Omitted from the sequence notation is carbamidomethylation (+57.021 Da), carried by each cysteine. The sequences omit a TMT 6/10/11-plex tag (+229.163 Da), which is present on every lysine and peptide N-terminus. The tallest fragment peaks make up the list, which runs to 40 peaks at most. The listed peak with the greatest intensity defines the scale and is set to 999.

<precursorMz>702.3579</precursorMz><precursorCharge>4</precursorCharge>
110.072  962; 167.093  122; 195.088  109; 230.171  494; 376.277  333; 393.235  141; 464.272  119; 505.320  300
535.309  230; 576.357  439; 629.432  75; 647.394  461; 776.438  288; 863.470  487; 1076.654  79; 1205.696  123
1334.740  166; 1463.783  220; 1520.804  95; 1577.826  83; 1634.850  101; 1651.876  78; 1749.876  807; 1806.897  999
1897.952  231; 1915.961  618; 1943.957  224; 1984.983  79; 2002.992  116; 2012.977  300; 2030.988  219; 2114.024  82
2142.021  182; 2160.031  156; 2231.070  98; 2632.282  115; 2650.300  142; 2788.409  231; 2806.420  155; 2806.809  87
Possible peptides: {"YAAPSKEEEGGGDGHSEAAEK": "99%"}
Calculated monoisotopic mass: 2805.4026 Da
Precursor error: -0.0 ppm
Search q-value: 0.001
Identified fragments: {"imm H": 110.07, "GH-CO internal": 167.09, "GH internal": 195.09, "whole tag": 230.17, "y1": 376.28, "b1": 393.24, "b2": 464.27, "y2": 505.32, "b3": 535.31, "y3": 576.36, "y4": 647.39, "y5": 776.44, "y6": 863.47, "b6": 1076.65, "b7": 1205.70, "b8": 1334.74, "b9": 1463.78, "b10": 1520.80, "b11": 1577.83, "b12": 1634.85, "b13": 1749.88, "b14": 1806.90, "a15": 1915.96, "b15": 1943.96, "a16": 2002.99, "b16-H2O": 2012.98, "b16": 2030.99, "b17-H2O": 2142.02, "b17": 2160.03, "b18": 2231.07, "parent": 2806.42}

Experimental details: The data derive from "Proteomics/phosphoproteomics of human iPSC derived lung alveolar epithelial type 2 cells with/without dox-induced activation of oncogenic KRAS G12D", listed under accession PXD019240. The biological source of the sample is Homo sapiens. Sample conditions: strain: iPSC line with NKX2-1 GFP and SFTPC tdTomato reporters; material: iPSC-derived alveolar epithelial type 2 cells; genotype: doxycycline-inducible KRAS G12D in AAVS1; extract: whole proteome; tmt mix: doxycycline vs vehicle. Enzymatic digestion was performed using trypsin. Acquisition was done on Q Exactive HF-X. Fragments with a clear isotope pattern were recalculated as singly charged ions.